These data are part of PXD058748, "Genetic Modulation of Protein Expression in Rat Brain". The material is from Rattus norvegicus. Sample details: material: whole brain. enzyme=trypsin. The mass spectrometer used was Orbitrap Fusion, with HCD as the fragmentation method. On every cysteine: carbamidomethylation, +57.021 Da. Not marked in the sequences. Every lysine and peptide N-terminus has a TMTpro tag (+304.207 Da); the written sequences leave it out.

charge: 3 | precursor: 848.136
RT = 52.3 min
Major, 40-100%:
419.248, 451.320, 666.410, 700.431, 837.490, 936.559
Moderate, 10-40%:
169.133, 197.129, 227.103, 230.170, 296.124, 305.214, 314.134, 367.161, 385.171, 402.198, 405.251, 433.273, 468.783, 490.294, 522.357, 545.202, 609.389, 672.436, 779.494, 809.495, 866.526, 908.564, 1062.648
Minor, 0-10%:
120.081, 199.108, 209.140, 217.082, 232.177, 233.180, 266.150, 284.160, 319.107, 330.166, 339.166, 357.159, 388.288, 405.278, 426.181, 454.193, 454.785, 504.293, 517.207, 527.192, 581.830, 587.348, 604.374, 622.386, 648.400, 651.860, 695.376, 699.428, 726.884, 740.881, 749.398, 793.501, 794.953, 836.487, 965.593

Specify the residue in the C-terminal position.
That is lysine (K).

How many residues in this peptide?
Length: 19 residues.

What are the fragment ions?
700.431	b4
837.490	b5
419.248	b5^2
666.410	y4
936.559	b6
451.320	y1
672.436	a4
866.526	y6
809.495	a5
433.273	b1
490.294	b2
522.357	y2
1062.648	y8
908.564	a6
468.783	b6^2
227.103	int. PE
609.389	y3
314.134	int. PES
779.494	y5
169.133	int. VP-CO
305.214	cleaved tag
385.171	int. PESA
296.124	int. PES-H2O
197.129	int. VP
545.202	int. PESAC
357.159	int. CPV
284.160	int. PVS
199.108	int. PE-CO
266.150	int. PVS-H2O
740.881	b11^2
581.830	b8^2
648.400	y4-H2O
405.278	a1
965.593	y7
651.860	b10-H2O^2
587.348	b3
217.082	int. ES
319.107	int. SAC

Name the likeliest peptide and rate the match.
QGPLHVPESACPVSLGSAK, 99%

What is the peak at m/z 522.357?
The ion at m/z 522.357 is y2, corresponding to the last 2 residues (AK), charge 1+.